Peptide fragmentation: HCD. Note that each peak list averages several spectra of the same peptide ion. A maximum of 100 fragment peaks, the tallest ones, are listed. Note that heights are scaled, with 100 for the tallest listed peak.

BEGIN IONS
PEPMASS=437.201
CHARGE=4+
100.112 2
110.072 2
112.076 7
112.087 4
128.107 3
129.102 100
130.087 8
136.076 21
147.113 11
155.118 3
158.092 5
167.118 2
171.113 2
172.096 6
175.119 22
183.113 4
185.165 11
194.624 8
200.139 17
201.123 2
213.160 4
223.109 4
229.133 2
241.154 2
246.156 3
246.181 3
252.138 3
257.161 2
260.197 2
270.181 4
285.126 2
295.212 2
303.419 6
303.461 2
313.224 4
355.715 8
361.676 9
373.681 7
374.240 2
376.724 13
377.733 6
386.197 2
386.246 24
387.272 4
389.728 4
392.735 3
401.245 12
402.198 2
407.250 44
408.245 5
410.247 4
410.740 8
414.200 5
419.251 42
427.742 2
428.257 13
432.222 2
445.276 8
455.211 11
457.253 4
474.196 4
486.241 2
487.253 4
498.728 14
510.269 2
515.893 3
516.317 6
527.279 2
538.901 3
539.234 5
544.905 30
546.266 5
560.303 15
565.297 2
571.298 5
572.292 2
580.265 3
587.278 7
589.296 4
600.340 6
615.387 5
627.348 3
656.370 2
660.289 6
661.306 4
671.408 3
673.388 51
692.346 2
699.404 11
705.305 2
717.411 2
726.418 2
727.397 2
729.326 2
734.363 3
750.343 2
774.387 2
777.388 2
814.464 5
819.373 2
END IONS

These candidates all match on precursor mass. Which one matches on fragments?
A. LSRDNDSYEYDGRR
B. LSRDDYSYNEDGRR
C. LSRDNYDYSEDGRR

Answer: B
Compare the matched b and y ions: 7 for A, 13 for B and 7 for C.

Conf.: near certain
What each peak is: 175.119 y(1), 194.624 y(3)²⁺, 130.087 y(3)³⁺, 252.138 y(4)²⁺, 373.681 y(6)²⁺, 455.211 y(7)²⁺, 498.728 y(8)²⁺, 580.265 y(9)²⁺, 515.893 y(12)³⁺, 544.905 y(13)³⁺, 201.123 b(2), 587.278 b(5), 750.343 b(6), 158.092 y(1)-NH3, 486.241 y(4)-NH3, 729.326 y(6)-NH3, 183.113 b(2)-H2O, 474.196 int. SRDD, 112.087 imm R-NH3, 136.076 imm Y